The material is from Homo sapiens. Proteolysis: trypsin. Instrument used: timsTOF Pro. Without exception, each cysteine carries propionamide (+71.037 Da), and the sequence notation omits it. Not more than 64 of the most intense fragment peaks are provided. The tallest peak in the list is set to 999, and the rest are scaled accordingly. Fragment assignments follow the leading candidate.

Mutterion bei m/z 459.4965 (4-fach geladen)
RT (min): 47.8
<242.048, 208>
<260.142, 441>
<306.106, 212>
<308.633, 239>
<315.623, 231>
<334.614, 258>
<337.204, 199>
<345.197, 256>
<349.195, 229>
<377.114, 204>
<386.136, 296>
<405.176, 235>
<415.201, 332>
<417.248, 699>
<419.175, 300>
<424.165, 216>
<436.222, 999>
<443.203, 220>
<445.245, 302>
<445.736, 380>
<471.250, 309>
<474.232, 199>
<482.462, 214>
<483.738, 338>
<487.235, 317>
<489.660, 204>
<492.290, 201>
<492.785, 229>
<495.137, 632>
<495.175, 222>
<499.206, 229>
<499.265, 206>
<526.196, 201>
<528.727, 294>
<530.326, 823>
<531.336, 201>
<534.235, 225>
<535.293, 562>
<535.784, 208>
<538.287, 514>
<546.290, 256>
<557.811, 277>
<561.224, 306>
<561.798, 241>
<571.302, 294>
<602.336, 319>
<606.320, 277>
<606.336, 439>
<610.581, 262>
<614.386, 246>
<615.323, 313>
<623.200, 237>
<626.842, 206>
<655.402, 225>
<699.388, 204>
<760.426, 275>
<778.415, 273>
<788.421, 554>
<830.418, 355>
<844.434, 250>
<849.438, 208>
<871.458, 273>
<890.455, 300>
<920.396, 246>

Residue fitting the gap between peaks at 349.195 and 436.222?
gap=87.027; residue=serine (S); residue mass=87.032

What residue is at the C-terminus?
Lysine, written K.

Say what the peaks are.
{"a2": 260.142, "y3": 349.195, "y4": 436.222, "b7(2+)": 445.245, "y5": 535.293, "b4": 538.287, "y6": 606.320, "b11(2+)": 615.323, "a6": 760.426, "y8": 778.415, "b6": 788.421, "y9": 849.438, "b7-H2O": 871.458}

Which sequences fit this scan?
- CIIHLHTPATAAVSAMK [confident]

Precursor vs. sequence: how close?
The error is -1.3 ppm, given a calculated m/z of 459.4971.

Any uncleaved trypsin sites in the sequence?
None.

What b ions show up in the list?
b4, b6, b7 and b11.

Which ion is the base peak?
For m/z 436.222, the assignment is y4: the last 4 residues (SAMK), charge 1+.